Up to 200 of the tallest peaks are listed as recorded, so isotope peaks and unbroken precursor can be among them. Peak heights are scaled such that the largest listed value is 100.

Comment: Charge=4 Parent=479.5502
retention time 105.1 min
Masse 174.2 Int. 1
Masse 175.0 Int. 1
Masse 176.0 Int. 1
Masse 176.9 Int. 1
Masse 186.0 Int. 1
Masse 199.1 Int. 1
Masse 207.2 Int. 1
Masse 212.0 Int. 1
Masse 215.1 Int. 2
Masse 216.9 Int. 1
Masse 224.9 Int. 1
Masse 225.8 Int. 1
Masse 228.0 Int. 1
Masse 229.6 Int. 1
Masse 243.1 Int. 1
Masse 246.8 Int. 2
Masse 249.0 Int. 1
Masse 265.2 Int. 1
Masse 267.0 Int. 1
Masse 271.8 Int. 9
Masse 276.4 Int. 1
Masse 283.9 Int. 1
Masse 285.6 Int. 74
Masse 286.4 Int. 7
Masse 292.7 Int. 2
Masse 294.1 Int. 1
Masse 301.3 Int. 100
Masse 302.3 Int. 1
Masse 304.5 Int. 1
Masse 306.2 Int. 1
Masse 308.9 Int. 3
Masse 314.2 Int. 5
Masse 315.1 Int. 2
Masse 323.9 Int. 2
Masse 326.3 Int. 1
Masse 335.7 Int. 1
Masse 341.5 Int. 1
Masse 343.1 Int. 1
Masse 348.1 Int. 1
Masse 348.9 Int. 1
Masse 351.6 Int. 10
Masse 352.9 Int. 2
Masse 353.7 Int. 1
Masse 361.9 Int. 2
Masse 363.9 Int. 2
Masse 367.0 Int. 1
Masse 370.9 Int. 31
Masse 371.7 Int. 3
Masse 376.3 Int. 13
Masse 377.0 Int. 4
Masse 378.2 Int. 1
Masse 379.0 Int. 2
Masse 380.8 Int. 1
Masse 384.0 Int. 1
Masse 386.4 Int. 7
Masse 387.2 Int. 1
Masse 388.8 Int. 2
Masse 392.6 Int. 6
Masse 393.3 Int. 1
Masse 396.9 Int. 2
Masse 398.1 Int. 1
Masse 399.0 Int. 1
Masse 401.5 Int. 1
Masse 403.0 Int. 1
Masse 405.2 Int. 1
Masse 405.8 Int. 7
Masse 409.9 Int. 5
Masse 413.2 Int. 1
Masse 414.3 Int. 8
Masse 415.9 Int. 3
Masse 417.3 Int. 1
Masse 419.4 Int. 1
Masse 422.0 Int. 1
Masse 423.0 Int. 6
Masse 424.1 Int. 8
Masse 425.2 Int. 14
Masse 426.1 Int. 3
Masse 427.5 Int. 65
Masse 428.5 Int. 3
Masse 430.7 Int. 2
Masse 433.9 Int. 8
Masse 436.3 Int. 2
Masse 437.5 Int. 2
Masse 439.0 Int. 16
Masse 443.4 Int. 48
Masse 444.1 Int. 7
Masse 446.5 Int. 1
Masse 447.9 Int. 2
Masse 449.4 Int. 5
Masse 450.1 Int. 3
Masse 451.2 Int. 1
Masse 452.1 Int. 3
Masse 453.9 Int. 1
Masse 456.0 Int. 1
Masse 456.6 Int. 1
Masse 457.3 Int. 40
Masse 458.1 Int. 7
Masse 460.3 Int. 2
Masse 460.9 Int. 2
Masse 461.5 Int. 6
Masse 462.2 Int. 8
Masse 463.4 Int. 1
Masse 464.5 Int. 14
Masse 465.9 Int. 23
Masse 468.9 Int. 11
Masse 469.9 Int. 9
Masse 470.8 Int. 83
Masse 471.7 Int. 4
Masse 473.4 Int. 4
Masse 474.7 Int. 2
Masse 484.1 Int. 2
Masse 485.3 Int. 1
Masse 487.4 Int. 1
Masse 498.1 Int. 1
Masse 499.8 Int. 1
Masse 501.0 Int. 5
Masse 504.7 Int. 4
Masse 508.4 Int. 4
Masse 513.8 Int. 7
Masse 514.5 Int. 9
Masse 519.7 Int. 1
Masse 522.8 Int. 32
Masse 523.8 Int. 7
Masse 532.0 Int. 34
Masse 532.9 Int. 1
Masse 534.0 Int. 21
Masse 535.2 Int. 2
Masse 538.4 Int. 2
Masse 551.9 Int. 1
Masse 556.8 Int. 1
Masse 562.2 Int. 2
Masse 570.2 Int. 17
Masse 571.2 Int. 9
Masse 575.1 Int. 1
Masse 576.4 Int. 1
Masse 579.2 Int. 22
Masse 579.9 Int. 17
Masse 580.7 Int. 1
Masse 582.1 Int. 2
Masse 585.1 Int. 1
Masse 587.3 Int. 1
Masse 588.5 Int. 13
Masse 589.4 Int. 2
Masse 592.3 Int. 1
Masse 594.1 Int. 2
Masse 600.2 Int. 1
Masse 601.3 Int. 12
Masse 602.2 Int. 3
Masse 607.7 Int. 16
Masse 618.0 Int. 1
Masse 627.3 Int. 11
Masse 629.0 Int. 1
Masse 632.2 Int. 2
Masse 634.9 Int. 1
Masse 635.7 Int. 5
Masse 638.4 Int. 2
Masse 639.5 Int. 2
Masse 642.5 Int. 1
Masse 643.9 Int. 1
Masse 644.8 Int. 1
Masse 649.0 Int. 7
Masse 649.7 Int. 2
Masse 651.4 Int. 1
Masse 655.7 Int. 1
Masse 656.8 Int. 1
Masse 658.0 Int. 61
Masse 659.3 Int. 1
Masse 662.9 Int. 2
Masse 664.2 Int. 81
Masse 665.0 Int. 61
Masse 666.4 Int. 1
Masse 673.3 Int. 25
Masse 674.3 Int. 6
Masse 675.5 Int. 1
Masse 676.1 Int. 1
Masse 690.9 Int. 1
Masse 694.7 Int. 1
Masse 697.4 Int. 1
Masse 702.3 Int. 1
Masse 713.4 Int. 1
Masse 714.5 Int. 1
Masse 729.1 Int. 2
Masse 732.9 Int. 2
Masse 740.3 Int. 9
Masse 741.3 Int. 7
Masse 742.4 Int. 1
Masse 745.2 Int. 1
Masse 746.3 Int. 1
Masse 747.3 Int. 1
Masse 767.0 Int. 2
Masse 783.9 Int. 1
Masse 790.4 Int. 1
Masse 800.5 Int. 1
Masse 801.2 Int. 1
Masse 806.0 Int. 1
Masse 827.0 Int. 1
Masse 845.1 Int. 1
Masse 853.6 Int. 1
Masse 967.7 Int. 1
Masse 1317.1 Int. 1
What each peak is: b3^2+ at 285.6, y3^2+ at 301.3, y4^2+ at 351.6, b5^2+ at 370.9, y1 at 376.3, y5^2+ at 425.2, b6^2+ at 427.5, b2 at 457.3, b2 iso1 at 458.1, y6-18^2+ at 465.9, y7-18^2+ at 522.8, y7^2+ at 532.0, b8^2+ at 534.0, b3 at 570.2, y8^2+ at 588.5, y3 at 601.3, y3 iso1 at 602.2, b9^2+ at 607.7, b4 at 627.3, b10^2+ at 658.0, y10^2+ at 673.3, b5 at 740.3
Best hit: (tmt)-NIIGLLNVFTPQK(tmt)
Posterior probability: 99%
Modified residues: a TMT 6/10/11-plex tag on the N-terminus and a TMT 6/10/11-plex tag on K13 | Molecular formula: C84[13C]8H153N19[15N]2O22 | Theoretical neutral mass: 1914.1708 Da | Intensity explained: 47% | Cleavages seen: 9 of 12 | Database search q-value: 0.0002 | Protein: Mitogen-activated protein kinase 8 (Mapk8, Q91Y86) | Species: Mus musculus | Observed mass: 1914.172 Da | Residues whose order the peaks leave open: N1-I2, N7-V8, P11-Q12

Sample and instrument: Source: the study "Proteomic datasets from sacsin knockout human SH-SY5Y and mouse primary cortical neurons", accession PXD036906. The sample comes from Mus musculus. The enzyme used for digestion was trypsin. Method used for fragmentation: CID. MS2 resolution: low (0.5 m/z tolerance).